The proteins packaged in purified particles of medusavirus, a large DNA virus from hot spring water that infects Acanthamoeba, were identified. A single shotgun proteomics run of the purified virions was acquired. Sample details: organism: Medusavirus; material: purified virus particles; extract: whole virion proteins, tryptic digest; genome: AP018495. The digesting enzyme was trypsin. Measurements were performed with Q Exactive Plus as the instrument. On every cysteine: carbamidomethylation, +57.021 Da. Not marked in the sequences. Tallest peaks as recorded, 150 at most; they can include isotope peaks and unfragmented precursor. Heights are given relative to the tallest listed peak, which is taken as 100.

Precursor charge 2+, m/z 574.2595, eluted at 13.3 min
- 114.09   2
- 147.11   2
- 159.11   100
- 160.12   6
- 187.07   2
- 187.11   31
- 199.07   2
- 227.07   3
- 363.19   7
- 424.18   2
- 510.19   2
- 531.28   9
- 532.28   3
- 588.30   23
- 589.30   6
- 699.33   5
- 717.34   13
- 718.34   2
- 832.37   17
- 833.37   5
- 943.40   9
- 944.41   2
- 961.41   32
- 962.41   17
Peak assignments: y1+ = 147.11; y3+ = 363.19; y5+ = 531.28; y6+ = 588.30; y7+ = 717.34; y8+ = 832.37; y9+ = 961.41; b2+ = 187.11; y7-H2O+ = 699.33; y9-H2O+ = 943.40; a2+ = 159.11; EG internal = 187.07; a2+ M+1 = 160.12; y5+ M+1 = 532.28; y6+ M+1 = 589.30; y8+ M+1 = 833.37; y9+ M+1 = 962.41
First choice: SVEDEGPASEK (confident, 99%)
Elemental formula: C46H74N12O22; Calculated monoisotopic mass: 1146.5041 Da; Bond coverage: 7 of 10; Neutral mass: 1146.504 Da